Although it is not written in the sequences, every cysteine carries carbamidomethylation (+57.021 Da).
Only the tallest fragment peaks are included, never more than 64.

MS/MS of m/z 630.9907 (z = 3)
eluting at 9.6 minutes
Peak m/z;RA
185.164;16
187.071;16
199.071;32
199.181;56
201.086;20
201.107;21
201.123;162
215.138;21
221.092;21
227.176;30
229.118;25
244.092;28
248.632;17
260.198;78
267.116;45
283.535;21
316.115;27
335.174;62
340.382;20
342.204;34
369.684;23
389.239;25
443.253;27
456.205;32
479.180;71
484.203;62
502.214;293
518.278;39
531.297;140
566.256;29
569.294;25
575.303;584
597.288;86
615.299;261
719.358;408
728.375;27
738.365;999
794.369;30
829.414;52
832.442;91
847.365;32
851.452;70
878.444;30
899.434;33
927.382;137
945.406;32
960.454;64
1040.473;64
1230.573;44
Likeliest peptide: ILDAMGDLMVLGMPVMGK [90%]
PTMs: none | Formula: C82H143N19O23S4 | Theoretical neutral mass: 1889.9487 Da | Precursor mass error: +0.8 ppm | Bonds covered: 8 of 17 | Protein: UDP-3-O-acyl-N-acetylglucosamine deacetylase (lpxC, O25692) | Species: Helicobacter pylori | Neutral mass: 1889.950 Da | Order not shown by the fragments: A4-L8, G12-M13, P14-V15, M16-K18
Labelled peaks: y(7) (719.358), y(5) (531.297), y(8) (832.442), b(9) (960.454), y(3) (335.174), a(2) (199.181), b(8) (829.414), b(3) (342.204), b(2) (227.176)
Likely co-fragmented peptide: LGDTDLIAEVEHDYTIYGEELK, charge 4, m/z 631.56; its peaks: y(2) (260.198), y(3) (389.239), b(5) (502.214), y(5) (575.303), b(6) (615.299), y(6) (738.365), y(7) (851.452)

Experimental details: Experimental condition: organism: Helicobacter pylori. Peptides were generated by digestion with trypsin.